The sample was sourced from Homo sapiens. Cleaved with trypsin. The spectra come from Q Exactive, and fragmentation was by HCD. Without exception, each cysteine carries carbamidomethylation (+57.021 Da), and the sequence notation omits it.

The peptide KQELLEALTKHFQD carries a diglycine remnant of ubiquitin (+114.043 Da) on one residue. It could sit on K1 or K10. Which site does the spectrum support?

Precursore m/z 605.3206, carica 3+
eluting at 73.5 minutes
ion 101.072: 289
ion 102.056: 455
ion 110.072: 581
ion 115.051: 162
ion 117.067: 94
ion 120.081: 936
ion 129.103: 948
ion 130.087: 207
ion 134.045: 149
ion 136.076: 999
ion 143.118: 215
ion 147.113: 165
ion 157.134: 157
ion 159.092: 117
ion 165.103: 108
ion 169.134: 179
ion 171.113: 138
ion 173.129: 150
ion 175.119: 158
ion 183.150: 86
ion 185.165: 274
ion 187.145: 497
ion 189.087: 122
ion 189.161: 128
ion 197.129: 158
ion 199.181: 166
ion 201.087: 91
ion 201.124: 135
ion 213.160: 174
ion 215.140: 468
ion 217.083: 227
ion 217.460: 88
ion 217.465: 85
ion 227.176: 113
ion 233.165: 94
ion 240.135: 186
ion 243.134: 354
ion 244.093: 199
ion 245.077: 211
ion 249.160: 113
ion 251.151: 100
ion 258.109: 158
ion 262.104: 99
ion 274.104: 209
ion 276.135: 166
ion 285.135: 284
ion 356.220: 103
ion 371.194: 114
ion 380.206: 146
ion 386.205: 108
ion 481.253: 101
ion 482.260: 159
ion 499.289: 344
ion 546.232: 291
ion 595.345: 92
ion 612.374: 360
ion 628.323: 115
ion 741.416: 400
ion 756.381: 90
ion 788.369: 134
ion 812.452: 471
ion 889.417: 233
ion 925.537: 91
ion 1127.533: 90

b5 at 612.374, b6 at 741.416 and b7 at 812.452 can be matched with the modification on K10, but not with it on K1. With the modification at K10, the peptide reads KQELLEALTK[GG]HFQD.

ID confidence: 99%
Annotation: y1 (134.05) | y2 (262.10) | y4 (546.23) | y5 (788.37) | y6 (889.42) | b3 (386.21) | b4 (499.29) | b5 (612.37) | b6 (741.42) | b7 (812.45) | b8 (925.54) | y2-H2O (244.09) | y2-NH3 (245.08) | b2-NH3 (240.14) | b4-NH3 (482.26) | b5-NH3 (595.35) | int(ELL) (356.22) | int(QEL) (371.19) | int(TK[GG]H) (481.25) | int(TK[GG]HF) (628.32) | immonium Q (101.07) | immonium E (102.06) | immonium H (110.07) | immonium F (120.08)